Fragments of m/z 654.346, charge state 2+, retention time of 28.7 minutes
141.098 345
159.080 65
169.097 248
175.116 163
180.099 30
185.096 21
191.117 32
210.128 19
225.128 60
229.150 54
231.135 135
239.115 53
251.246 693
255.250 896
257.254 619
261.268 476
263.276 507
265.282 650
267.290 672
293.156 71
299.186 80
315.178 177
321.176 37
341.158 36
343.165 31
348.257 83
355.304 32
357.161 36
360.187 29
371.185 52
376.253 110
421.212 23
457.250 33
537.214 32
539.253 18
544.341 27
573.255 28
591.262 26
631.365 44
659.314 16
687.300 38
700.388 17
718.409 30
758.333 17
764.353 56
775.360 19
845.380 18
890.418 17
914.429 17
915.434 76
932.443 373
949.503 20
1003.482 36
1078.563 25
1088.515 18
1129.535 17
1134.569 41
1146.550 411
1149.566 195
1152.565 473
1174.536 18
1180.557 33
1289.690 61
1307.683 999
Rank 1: (tmtpro)-APASSTENAR
Confidence: probable, 90%
Mods: a TMTpro tag on the N-terminus; Share of listed intensity explained: 21%; Backbone bonds with an ion: 5 of 9; Neutral mass: 1306.677 Da; Order taken from the database: P2-A3, T6-A9
Explained peaks: 175.116 -> y(1), 348.257 -> a(1), 376.253 -> b(1), 544.341 -> b(3), 573.255 -> y(5)-NH3, 631.365 -> b(4), 659.314 -> y(6)-H2O, 700.388 -> b(5)-H2O, 718.409 -> b(5), 764.353 -> y(7), 914.429 -> y(9)-H2O, 915.434 -> y(9)-NH3, 932.443 -> y(9), 1307.683 -> precursor

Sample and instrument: Organism of origin: Cricetulus griseus. Experimental condition: run type: fraction series; strain: CHO-K1 GS; material: cells; extract: tryptic peptides, high pH reversed-phase fraction; fraction: fraction 1. For digestion, trypsin was used. Analysis was carried out on timsTOF Pro.